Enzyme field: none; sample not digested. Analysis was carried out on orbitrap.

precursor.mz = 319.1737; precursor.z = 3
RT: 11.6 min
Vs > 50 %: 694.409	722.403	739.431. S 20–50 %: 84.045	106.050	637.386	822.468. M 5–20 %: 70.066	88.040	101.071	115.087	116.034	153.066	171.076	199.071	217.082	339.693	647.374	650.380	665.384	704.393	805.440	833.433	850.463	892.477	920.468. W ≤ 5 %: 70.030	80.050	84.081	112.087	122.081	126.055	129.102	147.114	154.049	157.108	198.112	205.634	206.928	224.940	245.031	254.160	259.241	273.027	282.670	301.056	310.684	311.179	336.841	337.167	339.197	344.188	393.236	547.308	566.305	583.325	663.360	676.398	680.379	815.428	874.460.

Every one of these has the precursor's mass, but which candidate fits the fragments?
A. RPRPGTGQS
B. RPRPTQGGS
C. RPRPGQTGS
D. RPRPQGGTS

Selected: A, RPRPGTGQS. Per candidate, the matched b and y ions number 7 for A, 4 for B, 5 for C and 4 for D.

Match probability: 99%
Peaks accounted for:
- immonium P, 70.066
- immonium Q-NH3, 84.045
- y1-H2O+, 88.040
- immonium Q, 101.071
- y1+, 106.050
- immonium R-NH3, 112.087
- b3++, 205.634
- y2-NH3+, 217.082
- b2+, 254.160
- b5++, 282.670
- internal RPG, 311.179
- b3-NH3+, 393.236
- b5-NH3+, 547.308
- internal PRPGTG, 566.305
- a6+, 637.386
- b6-H2O+, 647.374
- b6+, 665.384
- a7+, 694.409
- b7-H2O+, 704.393
- b7+, 722.403
- a8+, 822.468
- b8-NH3+, 833.433
- b8+, 850.463